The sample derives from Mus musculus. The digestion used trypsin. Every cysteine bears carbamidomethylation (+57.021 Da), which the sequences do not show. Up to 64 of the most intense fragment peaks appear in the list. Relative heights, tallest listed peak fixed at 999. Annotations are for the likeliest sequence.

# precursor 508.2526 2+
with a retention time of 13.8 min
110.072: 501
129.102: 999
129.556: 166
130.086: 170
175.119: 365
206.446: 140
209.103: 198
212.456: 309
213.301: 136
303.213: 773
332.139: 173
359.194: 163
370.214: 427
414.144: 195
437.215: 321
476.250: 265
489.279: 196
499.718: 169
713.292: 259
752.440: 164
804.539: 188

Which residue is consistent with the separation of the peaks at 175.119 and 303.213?
The separation is 128.094, consistent with lysine (K) at residue mass 128.095.

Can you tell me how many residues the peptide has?
8 residues in total.

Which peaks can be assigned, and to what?
175.119 y1 +R, 303.213 y2 +K, 489.279 y4 +AD, 370.214 y6²⁺ +HI, 414.144 b3 +M(+15.99)EH, 713.292 b6 +IAD, 476.250 prec-CH4SO²⁺, 437.215 internal HIAD, 110.072 imm. H

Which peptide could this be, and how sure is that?
1. M(+15.99)EHIADKR (very high, 99%)

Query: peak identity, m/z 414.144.
Peak at m/z 414.144, assigned b3: the first 3 residues (MEH), charge 1+.

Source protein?
ATP-sensitive inward rectifier potassium channel 10 (Kcnj10, Q9JM63), residues 41 to 48.

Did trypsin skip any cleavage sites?
The peptide has 1, after K7.